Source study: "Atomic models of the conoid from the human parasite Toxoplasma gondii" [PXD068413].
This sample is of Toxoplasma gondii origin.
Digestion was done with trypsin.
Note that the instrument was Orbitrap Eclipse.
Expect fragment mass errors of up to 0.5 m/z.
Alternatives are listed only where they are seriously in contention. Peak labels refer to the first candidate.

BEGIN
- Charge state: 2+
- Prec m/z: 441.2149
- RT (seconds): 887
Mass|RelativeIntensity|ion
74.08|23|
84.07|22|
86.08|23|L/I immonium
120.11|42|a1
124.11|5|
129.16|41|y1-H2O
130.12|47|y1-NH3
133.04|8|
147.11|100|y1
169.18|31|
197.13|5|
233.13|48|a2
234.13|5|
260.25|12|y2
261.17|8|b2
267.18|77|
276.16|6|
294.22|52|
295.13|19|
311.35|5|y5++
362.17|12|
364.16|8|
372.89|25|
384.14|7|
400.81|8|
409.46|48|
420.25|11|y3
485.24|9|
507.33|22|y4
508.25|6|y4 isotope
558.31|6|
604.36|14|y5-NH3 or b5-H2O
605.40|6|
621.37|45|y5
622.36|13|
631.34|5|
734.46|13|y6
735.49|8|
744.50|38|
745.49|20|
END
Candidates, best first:
1. M(+15.99)LNSC(+57.02)IK 0.99
Modified residues: oxidation on M1 and carbamidomethylation on C5
Formula: C35H64N10O12S2
Theoretical neutral mass: 880.4147 Da
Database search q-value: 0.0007
Residues whose order the peaks leave open: none